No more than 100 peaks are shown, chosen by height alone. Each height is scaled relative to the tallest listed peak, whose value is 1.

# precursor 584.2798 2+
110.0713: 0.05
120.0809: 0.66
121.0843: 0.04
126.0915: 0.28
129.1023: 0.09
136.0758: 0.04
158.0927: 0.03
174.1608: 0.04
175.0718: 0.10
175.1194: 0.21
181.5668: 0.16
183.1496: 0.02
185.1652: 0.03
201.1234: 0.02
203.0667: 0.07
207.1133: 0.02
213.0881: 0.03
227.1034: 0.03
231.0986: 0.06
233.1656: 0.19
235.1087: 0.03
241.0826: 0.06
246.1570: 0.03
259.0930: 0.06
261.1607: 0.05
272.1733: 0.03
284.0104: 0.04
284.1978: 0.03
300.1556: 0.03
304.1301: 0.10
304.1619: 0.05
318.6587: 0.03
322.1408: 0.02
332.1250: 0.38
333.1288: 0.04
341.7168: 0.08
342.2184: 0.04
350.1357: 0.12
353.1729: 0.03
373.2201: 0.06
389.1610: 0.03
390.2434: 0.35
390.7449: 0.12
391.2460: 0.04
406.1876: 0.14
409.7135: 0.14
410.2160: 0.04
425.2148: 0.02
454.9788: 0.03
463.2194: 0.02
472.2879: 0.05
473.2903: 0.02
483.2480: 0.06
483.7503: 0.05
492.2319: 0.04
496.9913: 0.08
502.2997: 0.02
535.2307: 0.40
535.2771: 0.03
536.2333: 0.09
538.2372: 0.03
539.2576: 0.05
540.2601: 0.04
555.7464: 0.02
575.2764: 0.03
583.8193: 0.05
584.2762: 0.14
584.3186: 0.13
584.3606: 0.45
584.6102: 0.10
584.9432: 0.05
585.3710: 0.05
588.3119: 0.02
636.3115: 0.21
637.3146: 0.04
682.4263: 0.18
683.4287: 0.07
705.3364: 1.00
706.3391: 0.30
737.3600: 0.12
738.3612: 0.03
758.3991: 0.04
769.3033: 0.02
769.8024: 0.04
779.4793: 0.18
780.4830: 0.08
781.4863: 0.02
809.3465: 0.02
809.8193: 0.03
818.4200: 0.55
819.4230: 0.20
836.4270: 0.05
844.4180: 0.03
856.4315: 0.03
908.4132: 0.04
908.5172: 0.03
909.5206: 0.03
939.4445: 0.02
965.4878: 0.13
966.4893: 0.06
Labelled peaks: [(175.1194, "y1"), (246.1570, "y2"), (406.1876, "y3"), (535.2307, "y4"), (705.3364, "y5"), (353.1729, "y5²⁺"), (818.4200, "y6"), (409.7135, "y6²⁺"), (965.4878, "y7"), (483.2480, "y7²⁺"), (203.0667, "b2"), (350.1357, "b3"), (463.2194, "b4"), (158.0927, "y1-NH3"), (389.1610, "y3-NH3"), (332.1250, "b3-H2O"), (175.0718, "a2"), (322.1408, "a3"), (575.2764, "precursor-H2O²⁺"), (584.2762, "precursor²⁺"), (207.1133, "int(SF-CO)"), (233.1656, "int(FI-CO)"), (235.1087, "int(SF)"), (261.1607, "int(FI)"), (284.1978, "int(IK(+42.01))"), (300.1556, "int(K(+42.01)E)"), (120.0809, "imm(F)"), (126.0915, "imm(K(ac)-NH3)"), (121.0843, "imm(F) iso1"), (333.1288, "b3-H2O iso1"), (410.2160, "y6²⁺ iso1"), (483.7503, "y7²⁺ iso1"), (536.2333, "y4 iso1"), (706.3391, "y5 iso1"), (819.4230, "y6 iso1"), (966.4893, "y7 iso1")]
Peptide call: DSFIK(+42.01)EC(+57.02)AR (99%)
Modified residues: acetylation on K5 and carbamidomethylation on C7
Formula: C49H78N14O17S
Calculated monoisotopic mass: 1166.5390 Da
Matched intensity: 57%
Species: Saccharomyces cerevisiae
Measured neutral mass: 1166.545 Da
Likely interfering peptide: EEEPPIVTPR/2 at m/z 583.81, with b2 259.0930, y2 272.1733, y3 373.2201, y4 472.2879, y5 585.3710, y6 682.4263, y7 779.4793, y8 908.5172

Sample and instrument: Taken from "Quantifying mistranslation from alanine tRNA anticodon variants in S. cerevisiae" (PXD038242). Sample origin: Saccharomyces cerevisiae. Recorded for this sample: material: cells; medium: medium lacking leucine and uracil. Cleaved with trypsin. For these measurements the instrument was Orbitrap Eclipse and fragmentation was done by HCD.